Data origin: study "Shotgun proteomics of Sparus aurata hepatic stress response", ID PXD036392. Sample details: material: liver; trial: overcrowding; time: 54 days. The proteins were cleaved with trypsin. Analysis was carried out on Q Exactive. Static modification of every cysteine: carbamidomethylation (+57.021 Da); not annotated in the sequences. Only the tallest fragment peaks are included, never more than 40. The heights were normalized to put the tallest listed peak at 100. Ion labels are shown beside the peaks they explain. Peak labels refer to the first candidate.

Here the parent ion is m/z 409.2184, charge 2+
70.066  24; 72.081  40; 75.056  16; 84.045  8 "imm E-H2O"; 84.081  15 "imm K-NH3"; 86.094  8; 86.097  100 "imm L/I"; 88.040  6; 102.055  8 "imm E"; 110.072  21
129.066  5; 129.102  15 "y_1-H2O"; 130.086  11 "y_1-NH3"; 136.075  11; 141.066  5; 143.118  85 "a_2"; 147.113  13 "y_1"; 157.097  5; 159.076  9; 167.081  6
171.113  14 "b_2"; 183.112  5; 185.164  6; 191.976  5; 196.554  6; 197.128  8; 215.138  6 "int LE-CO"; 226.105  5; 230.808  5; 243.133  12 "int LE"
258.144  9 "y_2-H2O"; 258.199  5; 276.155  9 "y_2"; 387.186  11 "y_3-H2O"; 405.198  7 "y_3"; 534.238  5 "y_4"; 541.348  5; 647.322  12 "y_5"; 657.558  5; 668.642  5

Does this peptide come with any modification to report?
No, none.

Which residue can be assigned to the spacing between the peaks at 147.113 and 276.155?
The step is 129.042; glutamate (E) has residue mass 129.043 and matches it.

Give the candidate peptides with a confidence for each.
GILEEEK - 0.99